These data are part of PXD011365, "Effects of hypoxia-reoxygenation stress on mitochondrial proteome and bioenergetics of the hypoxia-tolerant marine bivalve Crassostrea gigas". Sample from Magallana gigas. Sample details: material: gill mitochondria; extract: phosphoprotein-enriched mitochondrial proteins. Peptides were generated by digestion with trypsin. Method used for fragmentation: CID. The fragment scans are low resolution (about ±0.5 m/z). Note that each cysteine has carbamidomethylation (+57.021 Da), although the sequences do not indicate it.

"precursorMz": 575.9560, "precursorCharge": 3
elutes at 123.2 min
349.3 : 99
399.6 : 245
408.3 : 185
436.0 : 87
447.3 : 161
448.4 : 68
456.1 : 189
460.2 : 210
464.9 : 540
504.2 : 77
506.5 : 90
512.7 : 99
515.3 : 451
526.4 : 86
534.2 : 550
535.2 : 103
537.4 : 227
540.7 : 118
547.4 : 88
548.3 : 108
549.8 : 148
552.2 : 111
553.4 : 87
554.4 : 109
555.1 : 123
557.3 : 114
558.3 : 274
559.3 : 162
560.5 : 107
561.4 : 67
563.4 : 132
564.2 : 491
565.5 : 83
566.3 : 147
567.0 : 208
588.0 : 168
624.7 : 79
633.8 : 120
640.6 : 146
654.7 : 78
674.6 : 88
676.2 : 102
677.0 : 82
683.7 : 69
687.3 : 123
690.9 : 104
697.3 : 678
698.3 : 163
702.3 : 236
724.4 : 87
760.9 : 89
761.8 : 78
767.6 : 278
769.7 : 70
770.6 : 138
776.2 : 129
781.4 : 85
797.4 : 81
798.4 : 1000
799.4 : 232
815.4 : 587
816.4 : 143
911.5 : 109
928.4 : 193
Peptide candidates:
#1 SSDAVLELITYSNDAK - very high
Monoisotopic mass: 1724.8469 Da
Precursor error: -0.4 ppm
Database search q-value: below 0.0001
Source protein: G-protein coupled receptor 133 (A0A8W8NH01)
Protein positions: 136-151
Residues whose order the peaks leave open: S1-A4, L6-E7, N13-K16
Explained peaks:
349.3 : 99 [none]
399.6 : 245 [none]
408.3 : 185 [b8²⁺]
436.0 : 87 [none]
447.3 : 161 [y4]
448.4 : 68 [none]
456.1 : 189 [none]
460.2 : 210 [b5]
464.9 : 540 [b9²⁺]
504.2 : 77 [none]
506.5 : 90 [none]
512.7 : 99 [y9²⁺]
515.3 : 451 [b10²⁺]
526.4 : 86 [none]
534.2 : 550 [y5]
535.2 : 103 [y5 13C]
537.4 : 227 [none]
540.7 : 118 [none]
547.4 : 88 [none]
548.3 : 108 [none]
549.8 : 148 [none]
552.2 : 111 [none]
553.4 : 87 [none]
554.4 : 109 [none]
555.1 : 123 [none]
557.3 : 114 [none]
558.3 : 274 [none]
559.3 : 162 [none]
560.5 : 107 [none]
561.4 : 67 [none]
563.4 : 132 [none]
564.2 : 491 [none]
565.5 : 83 [none]
566.3 : 147 [none]
567.0 : 208 [none]
588.0 : 168 [none]
624.7 : 79 [none]
633.8 : 120 [y11²⁺]
640.6 : 146 [b12²⁺]
654.7 : 78 [none]
674.6 : 88 [none]
676.2 : 102 [none]
677.0 : 82 [none]
683.7 : 69 [y12²⁺]
687.3 : 123 [none]
690.9 : 104 [none]
697.3 : 678 [y6]
698.3 : 163 [y6 13C]
702.3 : 236 [b7]
724.4 : 87 [none]
760.9 : 89 [none]
761.8 : 78 [none]
767.6 : 278 [none]
769.7 : 70 [none]
770.6 : 138 [none]
776.2 : 129 [none]
781.4 : 85 [none]
797.4 : 81 [b8-H2O]
798.4 : 1000 [y7]
799.4 : 232 [y7 13C]
815.4 : 587 [b8]
816.4 : 143 [b8 13C]
911.5 : 109 [y8]
928.4 : 193 [b9]